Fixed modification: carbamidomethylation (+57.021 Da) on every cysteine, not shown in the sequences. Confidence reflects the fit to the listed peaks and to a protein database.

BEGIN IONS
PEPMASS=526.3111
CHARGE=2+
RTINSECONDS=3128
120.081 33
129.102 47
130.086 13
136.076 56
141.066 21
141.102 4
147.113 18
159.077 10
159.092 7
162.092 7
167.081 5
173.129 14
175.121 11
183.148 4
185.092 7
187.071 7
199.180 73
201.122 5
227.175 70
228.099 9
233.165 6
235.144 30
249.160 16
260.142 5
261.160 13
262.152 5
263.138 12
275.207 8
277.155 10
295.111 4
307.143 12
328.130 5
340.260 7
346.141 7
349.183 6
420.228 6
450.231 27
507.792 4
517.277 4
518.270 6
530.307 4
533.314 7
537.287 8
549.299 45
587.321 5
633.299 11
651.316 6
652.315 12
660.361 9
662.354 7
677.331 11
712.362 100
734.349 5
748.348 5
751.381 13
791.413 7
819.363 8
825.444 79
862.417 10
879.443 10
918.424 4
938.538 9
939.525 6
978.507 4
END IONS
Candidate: LLIYVTSSR
Confidence: 99%
Alternative assignments: -
Elemental formula: C48H82N12O14
Calculated monoisotopic mass: 1050.6073 Da
Precursor error: +0.3 ppm
Backbone bonds with an ion: 8 of 8
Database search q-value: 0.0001
Protein's organism: Dicentrarchus labrax
Stretches of unproven order: none
Marked peaks:
ion	m/z
Y immonium	136.076
VT-CO internal	173.129
y1	175.121
a2	199.180
VT internal	201.122
b2	227.175
YV-CO internal	235.144
IY-CO internal	249.160
y2	262.152
YV internal	263.138
IY internal	277.155
b3	340.260
y3	349.183
y4	450.231
y5	549.299
y6	712.362
y7	825.444
y8	938.538

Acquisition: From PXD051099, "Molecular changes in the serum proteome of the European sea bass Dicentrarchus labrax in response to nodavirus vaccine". Sampled organism(s): Dicentrarchus labrax. Recorded for this sample: material: blood serum. The peptides result from digestion with trypsin. Mass spectrometer: Orbitrap Exploris 480.